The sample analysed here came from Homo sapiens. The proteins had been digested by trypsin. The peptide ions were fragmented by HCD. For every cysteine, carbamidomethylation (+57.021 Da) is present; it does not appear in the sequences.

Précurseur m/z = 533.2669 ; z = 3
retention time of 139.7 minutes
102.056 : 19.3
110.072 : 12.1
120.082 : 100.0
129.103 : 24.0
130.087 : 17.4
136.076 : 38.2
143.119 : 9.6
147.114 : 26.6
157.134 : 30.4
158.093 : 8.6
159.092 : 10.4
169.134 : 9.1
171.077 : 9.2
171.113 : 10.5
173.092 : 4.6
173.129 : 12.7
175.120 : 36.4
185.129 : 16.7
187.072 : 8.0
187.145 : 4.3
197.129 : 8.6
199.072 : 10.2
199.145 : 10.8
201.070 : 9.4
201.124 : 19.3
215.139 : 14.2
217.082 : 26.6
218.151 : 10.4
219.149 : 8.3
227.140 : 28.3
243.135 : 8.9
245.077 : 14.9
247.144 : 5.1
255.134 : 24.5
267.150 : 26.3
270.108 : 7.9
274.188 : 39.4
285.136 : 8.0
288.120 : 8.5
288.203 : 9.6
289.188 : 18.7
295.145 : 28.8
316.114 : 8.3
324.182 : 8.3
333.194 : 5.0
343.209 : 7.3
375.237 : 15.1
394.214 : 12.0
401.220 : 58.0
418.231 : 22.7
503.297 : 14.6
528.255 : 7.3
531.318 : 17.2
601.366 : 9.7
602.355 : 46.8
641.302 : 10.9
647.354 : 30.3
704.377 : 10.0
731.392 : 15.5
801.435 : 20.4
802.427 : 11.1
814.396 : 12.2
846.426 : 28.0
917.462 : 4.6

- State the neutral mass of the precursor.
  Neutral mass: 1596.779 Da; formula: (m/z − 1.00728) × 3.

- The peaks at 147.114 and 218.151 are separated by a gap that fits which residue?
  The spacing comes out at 71.037. That corresponds to alanine (A), residue mass 71.037.

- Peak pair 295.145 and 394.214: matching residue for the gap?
  Between the peaks lies a gap of 99.069, matching valine (V), for which the residue mass is 99.068.

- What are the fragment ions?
  * 147.114 = y1
* 218.151 = y2
* 289.188 = y3
* 418.231 = y4
* 531.318 = y5
* 602.355 = y6
* 731.392 = y7
* 846.426 = y8
* 917.462 = y9
* 295.145 = b2
* 394.214 = b3
* 129.103 = y1-18
* 130.087 = y1-17
* 201.124 = y2-17
* 267.150 = a2
* 270.108 = int. ADT-18
* 288.120 = int. ADT
* 316.114 = int. AN[+0.9840]E
* 102.056 = E immonium
* 120.082 = F immonium

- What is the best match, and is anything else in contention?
  FFVADTAN[+0.9840]EALEAAK [secure]

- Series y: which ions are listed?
  y1, y2, y3, y4, y5, y6, y7, y8 and y9.